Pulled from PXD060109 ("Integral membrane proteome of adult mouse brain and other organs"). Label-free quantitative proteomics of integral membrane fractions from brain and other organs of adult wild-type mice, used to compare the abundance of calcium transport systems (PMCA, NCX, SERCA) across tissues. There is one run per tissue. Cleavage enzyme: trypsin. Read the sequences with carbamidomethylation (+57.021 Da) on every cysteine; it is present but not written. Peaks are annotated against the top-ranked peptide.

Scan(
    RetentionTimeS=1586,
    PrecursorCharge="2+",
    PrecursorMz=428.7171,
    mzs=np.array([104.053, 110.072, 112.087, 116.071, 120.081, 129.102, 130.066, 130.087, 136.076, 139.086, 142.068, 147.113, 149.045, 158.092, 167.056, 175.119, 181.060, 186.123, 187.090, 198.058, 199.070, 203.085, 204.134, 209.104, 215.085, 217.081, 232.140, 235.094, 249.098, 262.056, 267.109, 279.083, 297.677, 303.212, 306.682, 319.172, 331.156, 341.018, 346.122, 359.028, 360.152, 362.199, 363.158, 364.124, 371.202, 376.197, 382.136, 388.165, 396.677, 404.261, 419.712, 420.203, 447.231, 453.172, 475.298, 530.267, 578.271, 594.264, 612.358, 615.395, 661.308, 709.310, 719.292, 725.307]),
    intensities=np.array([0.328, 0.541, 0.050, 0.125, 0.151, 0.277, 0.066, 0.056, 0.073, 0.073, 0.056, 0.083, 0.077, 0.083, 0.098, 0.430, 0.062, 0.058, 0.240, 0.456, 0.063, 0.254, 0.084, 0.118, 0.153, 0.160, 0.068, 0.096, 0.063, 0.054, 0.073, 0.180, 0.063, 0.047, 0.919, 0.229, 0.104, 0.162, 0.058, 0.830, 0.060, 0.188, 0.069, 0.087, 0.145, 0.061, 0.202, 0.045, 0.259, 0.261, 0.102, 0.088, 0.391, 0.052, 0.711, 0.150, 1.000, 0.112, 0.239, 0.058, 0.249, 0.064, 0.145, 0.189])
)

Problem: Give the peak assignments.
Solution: 175.12 y1 +R | 303.21 y2 +K | 404.26 y3 +T | 475.30 y4 +A | 612.36 y5 +H | 306.68 y5^2+ | 371.20 y6^2+ +E | 382.14 b3 +DEH | 453.17 b4 +A | 158.09 y1-NH3 | 297.68 y5-H2O^2+ | 362.20 y6-H2O^2+ | 364.12 b3-H2O | 217.08 a2 | 419.71 precursor-H2O^2+ | 420.20 precursor-NH3^2+ | 110.07 Imm-H | 112.09 Imm-R-NH3

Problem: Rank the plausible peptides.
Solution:
1. DEHATKR 99%

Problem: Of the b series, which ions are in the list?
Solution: b3 and b4.

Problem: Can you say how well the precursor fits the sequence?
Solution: We calculate m/z 428.7172, so the error is -0.3 ppm.

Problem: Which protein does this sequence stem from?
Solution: Protein disulfide-isomerase A4 (Pdia4, P08003), residues 625 to 631.

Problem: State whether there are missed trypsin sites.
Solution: Missed cleavages: 1; C-terminal to K6.